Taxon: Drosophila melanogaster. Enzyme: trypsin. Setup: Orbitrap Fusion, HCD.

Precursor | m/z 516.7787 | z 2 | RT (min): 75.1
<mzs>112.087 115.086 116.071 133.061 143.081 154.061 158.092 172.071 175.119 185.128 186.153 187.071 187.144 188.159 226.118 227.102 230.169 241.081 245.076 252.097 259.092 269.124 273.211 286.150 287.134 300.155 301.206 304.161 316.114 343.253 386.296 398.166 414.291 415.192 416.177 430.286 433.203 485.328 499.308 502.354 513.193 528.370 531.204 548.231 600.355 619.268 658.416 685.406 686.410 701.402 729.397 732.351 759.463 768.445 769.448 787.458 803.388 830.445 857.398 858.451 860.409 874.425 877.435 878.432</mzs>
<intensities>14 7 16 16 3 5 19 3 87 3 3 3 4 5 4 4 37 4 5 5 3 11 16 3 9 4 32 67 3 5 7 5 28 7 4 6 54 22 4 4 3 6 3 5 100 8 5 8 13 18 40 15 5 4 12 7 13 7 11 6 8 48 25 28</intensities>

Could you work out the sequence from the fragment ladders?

With a charge of 2+, the precursor at m/z 516.7787 amounts to 1031.543 Da as a neutral molecule.

y ladder (C-terminus first), start = water + proton (19.018):
y1 175.119: +156.101 = R
y2 304.161: +129.042 = E
y3 433.203: +129.042 = E
y4 548.231: +115.028 = D
y5 619.268: +71.037 = A
y6 732.351: +113.083 = L/I
End of the y ladder to MH+: 300.20 = A with the terminal +229.16

b series, read from the N-terminus, beginning at a proton (1.007):
b1 301.206: +300.199 = A with the terminal +229.16
b2 414.291: +113.085 = L/I
b3 485.328: +71.037 = A
b4 600.355: +115.027 = D
b5 729.397: +129.042 = E
Remaining mass between the last b ion and MH+ - H2O: 285.14 = maybe E + R, or V + W; order not shown

Answer: the peptide is [+229.1629]-ALADEER, with calculated mass 1031.545 Da. Caveat: nothing in these steps tells L from I.

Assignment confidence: 99%
Marked peaks:
112.087  Imm-R-NH3
158.092  y1-NH3
175.119  y1
185.128  internal LA
187.071  internal AD
230.169  tag ion
241.081  internal EE-H2O
245.076  internal DE
259.092  internal EE
273.211  a1
286.150  y2-H2O
287.134  y2-NH3
300.155  internal LAD
301.206  b1
304.161  y2
316.114  internal ADE
386.296  a2
414.291  b2
415.192  y3-H2O
416.177  y3-NH3
433.203  y3
485.328  b3
531.204  y4-NH3
548.231  y4
600.355  b4
619.268  y5
701.402  a5
729.397  b5
732.351  y6